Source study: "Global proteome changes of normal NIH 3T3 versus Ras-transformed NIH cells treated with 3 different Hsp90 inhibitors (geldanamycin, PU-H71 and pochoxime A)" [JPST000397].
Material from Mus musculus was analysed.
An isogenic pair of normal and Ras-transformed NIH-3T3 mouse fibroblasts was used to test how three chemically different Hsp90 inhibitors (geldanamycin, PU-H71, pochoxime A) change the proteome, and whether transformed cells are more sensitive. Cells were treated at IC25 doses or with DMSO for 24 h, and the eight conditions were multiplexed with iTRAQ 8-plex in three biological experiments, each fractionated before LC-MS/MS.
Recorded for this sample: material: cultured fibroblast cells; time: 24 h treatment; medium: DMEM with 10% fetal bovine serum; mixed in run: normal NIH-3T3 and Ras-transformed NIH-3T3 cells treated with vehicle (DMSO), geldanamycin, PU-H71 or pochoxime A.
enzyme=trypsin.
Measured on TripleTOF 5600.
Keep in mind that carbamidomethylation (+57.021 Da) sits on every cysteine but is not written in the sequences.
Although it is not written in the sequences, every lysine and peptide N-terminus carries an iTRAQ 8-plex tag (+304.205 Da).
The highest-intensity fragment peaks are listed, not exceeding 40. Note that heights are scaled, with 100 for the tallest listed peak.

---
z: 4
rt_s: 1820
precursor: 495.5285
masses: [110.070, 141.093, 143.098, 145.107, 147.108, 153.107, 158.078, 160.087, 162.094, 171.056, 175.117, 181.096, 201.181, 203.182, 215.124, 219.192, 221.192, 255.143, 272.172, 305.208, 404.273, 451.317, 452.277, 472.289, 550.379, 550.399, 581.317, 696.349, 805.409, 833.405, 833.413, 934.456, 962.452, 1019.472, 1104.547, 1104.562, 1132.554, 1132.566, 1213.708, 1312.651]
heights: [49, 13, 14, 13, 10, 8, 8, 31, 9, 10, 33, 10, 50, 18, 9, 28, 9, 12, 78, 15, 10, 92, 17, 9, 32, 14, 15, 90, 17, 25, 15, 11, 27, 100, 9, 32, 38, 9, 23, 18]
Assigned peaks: 451.32: y1 +K; 550.38: y2 +V; 452.28: b1 +F; 581.32: b2 +E; 696.35: b3 +D; 833.41: b4 +H; 962.45: b5 +E; 1019.47: b6 +G; 1132.55: b7 +L; 1312.65: b9-H2O; 805.41: a4; 934.46: a5; 1104.56: a7; 110.07: imm. H
Proposed peptide: FEDHEGLPTVVK
Reliability: very strong, 99%
Formula: C76[13C]14H143N21[15N]2O26
From protein: Cysteine--tRNA ligase, cytoplasmic (Cars1, Q9ER72)
Location: 712-723
Protein's organism: Mus musculus
Precursor neutral mass: 1978.085 Da
Order taken from the database: P8-V10